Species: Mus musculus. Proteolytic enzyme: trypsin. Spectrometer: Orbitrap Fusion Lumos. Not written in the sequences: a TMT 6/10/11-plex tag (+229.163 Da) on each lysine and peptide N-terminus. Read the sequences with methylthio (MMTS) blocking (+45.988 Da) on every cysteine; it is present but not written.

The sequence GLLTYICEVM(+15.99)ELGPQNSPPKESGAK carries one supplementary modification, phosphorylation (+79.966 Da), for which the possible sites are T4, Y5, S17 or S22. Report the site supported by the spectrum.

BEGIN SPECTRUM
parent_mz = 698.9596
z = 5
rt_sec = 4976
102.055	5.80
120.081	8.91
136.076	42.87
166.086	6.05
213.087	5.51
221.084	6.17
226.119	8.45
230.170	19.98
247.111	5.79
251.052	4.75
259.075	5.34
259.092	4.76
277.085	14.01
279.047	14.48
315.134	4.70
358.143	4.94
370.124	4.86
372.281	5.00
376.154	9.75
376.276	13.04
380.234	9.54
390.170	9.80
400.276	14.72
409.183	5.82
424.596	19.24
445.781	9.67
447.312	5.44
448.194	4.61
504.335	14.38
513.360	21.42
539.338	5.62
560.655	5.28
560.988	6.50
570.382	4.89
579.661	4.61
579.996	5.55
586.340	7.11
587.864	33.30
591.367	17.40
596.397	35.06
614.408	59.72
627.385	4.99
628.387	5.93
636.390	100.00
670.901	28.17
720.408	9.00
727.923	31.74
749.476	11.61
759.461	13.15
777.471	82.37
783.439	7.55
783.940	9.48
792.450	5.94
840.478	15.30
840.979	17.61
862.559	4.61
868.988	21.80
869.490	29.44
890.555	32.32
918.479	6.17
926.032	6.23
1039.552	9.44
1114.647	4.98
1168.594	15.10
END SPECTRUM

The modification resides on S17; written in full, GLLTYICEVM(+15.99)ELGPQNS(+79.97)PPKESGAK. The observation of y8+++ at 424.596, y7++ at 587.864 and y8++ at 636.390 is consistent with S17 and inconsistent with S22. The ions b5 at 777.471, b6 at 890.555 and b8 at 1168.594 fit S17 and not Y5. The fragment evidence, b4 at 614.408, b5 at 777.471 and b6 at 890.555, agrees with S17 but not with T4.

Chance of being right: 0.99
Peak assignments: 102.06 [Imm-E] | 136.08 [Imm-Y] | 226.12 [internal PQ] | 230.17 [tag ion] | 247.11 [internal VM(+15.99)] | 251.05 [internal CE-CO] | 259.08 [internal M(+15.99)E-H2O] | 277.09 [internal M(+15.99)E] | 279.05 [internal CE] | 358.14 [internal EVM(+15.99)-H2O] | 372.28 [a2] | 376.15 [internal EVM(+15.99)] | 376.28 [y1] | 390.17 [internal M(+15.99)EL] | 400.28 [b2] | 424.60 [y8+++] | 447.31 [y2] | 504.34 [y3] | 513.36 [b3] | 539.34 [y6++] | 587.86 [y7++] | 591.37 [y4] | 596.40 [b4-H2O] | 614.41 [b4] | 627.39 [y8-H2O++] | 636.39 [y8++] | 670.90 [y9-H3PO4++] | 720.41 [y5] | 727.92 [y10-H3PO4++] | 749.48 [a5] | 759.46 [b5-H2O] | 777.47 [b5] | 840.48 [y12-H3PO4++] | 840.98 [y12-H3PO4++ iso1] | 862.56 [a6] | 868.99 [y13-H3PO4++] | 869.49 [y13-H3PO4++ iso1] | 890.56 [b6] | 1039.55 [b7] | 1168.59 [b8]